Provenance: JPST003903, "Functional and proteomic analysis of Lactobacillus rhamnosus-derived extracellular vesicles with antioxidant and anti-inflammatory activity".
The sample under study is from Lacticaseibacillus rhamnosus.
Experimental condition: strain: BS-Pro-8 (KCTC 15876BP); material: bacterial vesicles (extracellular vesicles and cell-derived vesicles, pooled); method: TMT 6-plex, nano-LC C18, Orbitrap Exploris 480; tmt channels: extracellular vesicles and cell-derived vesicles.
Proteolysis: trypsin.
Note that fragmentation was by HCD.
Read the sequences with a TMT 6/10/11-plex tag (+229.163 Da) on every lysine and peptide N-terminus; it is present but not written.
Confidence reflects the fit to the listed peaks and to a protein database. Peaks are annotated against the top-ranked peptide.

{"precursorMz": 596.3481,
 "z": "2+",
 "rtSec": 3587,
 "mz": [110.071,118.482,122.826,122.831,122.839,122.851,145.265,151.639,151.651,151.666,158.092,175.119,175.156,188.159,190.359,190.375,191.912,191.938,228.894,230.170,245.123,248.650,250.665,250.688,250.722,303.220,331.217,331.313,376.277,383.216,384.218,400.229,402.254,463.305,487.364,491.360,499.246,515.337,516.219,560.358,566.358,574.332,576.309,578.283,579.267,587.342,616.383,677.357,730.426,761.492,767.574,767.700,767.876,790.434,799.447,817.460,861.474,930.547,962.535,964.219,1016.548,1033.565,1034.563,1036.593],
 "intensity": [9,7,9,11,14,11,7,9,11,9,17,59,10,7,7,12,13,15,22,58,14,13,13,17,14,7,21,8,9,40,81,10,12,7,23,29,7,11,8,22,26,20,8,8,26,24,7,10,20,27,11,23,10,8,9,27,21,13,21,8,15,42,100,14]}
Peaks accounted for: y1 +R at 175.12 | y5 at 576.31 | y6 +T at 677.36 | y7 +L at 790.43 | y8 +A at 861.47 | b1 +T at 331.22 | b2 +A at 402.25 | b3 +L at 515.34 | b4 +T at 616.38 | b5 +N at 730.43 | b6 +S at 817.46 | b7 +L at 930.55 | y1-NH3 at 158.09 | y2-NH3 at 245.12 | b6-H2O at 799.45 | a1 at 303.22 | precursor-H2O^2+ at 587.34 | whole tag at 230.17
Candidates:
  TALTNSLSR, 99%
Theoretical neutral mass: 1190.6822 Da
Mass error: -0.5 ppm
Explained intensity: 29%
Observed mass: 1190.682 Da
Order not shown by the fragments: none